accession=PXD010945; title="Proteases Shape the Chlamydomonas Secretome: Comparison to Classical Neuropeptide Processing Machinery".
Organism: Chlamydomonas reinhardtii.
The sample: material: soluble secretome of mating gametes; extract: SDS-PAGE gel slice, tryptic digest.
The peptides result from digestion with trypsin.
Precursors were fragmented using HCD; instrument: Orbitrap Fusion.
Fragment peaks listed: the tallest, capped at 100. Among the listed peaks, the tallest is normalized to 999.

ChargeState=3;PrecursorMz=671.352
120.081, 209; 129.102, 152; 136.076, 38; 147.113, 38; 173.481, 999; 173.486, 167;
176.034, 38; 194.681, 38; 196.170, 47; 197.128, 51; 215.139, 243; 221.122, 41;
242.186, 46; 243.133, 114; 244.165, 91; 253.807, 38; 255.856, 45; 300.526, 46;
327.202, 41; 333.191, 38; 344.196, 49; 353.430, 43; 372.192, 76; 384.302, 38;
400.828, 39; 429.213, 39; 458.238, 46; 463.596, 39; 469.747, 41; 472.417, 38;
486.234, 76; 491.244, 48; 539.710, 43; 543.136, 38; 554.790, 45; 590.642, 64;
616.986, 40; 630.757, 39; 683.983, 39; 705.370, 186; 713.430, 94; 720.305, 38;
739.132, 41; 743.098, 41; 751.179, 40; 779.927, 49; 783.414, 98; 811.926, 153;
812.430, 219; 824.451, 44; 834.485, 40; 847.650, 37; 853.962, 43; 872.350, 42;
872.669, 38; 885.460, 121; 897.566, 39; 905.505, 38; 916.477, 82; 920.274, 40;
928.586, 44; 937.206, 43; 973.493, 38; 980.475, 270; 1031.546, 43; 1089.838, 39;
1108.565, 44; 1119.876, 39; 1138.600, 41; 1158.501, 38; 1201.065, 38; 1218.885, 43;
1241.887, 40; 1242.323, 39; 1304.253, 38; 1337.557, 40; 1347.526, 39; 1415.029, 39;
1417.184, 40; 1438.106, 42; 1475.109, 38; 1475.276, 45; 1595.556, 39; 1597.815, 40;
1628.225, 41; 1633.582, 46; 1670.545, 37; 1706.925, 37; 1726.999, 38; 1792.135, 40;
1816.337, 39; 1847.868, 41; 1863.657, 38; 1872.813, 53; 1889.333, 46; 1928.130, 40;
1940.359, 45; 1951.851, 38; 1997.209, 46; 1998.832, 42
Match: ELFGGVSTLKPLESYM[Oxidation]PK - good
PTMs: oxidation on M16
Monoisotopic mass: 2011.0336 Da
Bond coverage: 8 of 17
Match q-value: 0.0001
Organism: Chlamydomonas reinhardtii
Measured neutral mass: 2011.034 Da
Identified fragments: 147.113 y1 +K | 244.165 y2 +P | 980.475 y8 | 1108.565 y9 +K | 554.790 y9^2 | 705.370 y12^2 +STL | 783.414 y14^2 +GV | 811.926 y15^2 +G | 885.460 y16^2 +F | 590.642 y16^3 | 243.133 b2 +EL | 129.102 y1-H2O | 327.202 y3-CH4SO | 916.477 y8-CH4SO | 779.927 y15-CH4SO^2 | 372.192 b3-H2O | 429.213 b4-H2O | 486.234 b5-H2O | 215.139 a2 | 120.081 imm(F) | 136.076 imm(Y) | 812.430 y15^2 isotope